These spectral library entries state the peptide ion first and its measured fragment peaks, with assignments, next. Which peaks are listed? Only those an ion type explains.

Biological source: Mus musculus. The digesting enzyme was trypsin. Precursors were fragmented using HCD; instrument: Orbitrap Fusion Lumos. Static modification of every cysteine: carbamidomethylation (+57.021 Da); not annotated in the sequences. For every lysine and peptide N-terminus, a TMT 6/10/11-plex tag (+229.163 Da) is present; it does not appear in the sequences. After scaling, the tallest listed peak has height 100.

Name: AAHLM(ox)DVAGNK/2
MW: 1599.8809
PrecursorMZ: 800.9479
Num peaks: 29
230.170 36 cleaved tag
273.212 9 a1
301.207 18 b1
322.187 2 internal-AHL
344.250 10 a2
372.245 31 b2
376.276 13 y1
481.309 24 a3
490.319 5 y2
509.304 37 b3
547.340 18 y3
594.393 10 a4
618.377 20 y4
622.387 17 b4
705.424 8 b5-64
717.446 27 y5
768.948 100 precursor-64^2+
820.452 27 b6-64
832.473 13 y6
884.449 6 b6
915.509 33 y7-64
919.519 7 b7-64
979.509 3 y7
990.557 6 b8-64
1028.593 20 y8-64
1047.579 3 b9-64
1161.620 5 b10-64
1165.650 11 y9-64
1236.689 7 y10-64
Assignment confidence: 99%

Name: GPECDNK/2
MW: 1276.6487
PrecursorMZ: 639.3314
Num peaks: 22
230.170 100 cleaved tag
259.197 10 a1
287.192 31 b1
376.276 20 y1
473.293 8 y2-17
485.292 8 a3
490.319 79 y2
496.240 6 y6^2+
502.160 3 internal-PECD
513.287 24 b3
605.346 14 y3
630.326 8 precursor-18^2+
630.818 14 precursor-17^2+
645.323 6 a4
673.318 10 b4
765.376 28 y4
788.344 82 b5
874.392 5 a6
876.407 3 y5-18
894.419 8 y5
902.386 17 b6
991.471 48 y6
Assignment confidence: 99%

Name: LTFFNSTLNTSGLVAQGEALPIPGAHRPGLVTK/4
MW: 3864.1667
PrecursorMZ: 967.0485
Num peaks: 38
216.098 8 internal-NT
230.170 13 cleaved tag
258.108 11 internal-GEA
343.254 6 b1
376.275 9 y1
444.302 8 b2
477.323 6 y2
591.370 18 b3
672.902 9 y11-17^2+
673.403 10 y11-17^2+ isotope
681.414 46 y11^2+
681.916 59 y11^2+ isotope
738.440 22 b4
786.483 69 y13^2+
786.984 100 y13^2+ isotope
843.025 14 y14^2+
852.481 23 b5
878.543 9 y15^2+
921.502 6 b6-18
939.513 17 b6
943.065 6 y16^2+
943.566 11 y16^2+ isotope
971.575 18 y17^2+
1022.550 21 b7-18
1027.097 7 y18-17^2+
1027.595 11 y18-17^2+ isotope
1040.561 37 b7
1071.123 11 y19^2+
1135.635 10 b8-18
1153.645 34 b8
1267.688 15 b9
1268.691 18 b9 isotope
1361.821 36 y11
1362.824 46 y11 isotope
1512.790 8 b12
1513.791 13 b12 isotope
1571.958 24 y13
1572.961 38 y13 isotope
Assignment confidence: 99%

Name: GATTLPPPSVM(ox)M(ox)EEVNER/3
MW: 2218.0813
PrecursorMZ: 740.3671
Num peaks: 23
175.118 12 y1
230.170 24 cleaved tag
358.229 6 b2
413.239 5 internal-TTLP
431.281 5 a3
459.277 20 b3
517.272 6 y4
532.329 15 a4
542.313 36 b4-18
560.324 97 b4
645.413 24 a5
646.315 13 y5
655.397 16 b5-18
673.408 100 b5
693.322 26 y12-64^2+
725.322 6 y12^2+
773.848 5 y13^2+
775.358 9 y6
858.394 14 y7-64
1005.432 12 y8-64
1191.530 9 y10-64
1288.584 31 y11-64
1385.636 17 y12-64
Assignment confidence: 99%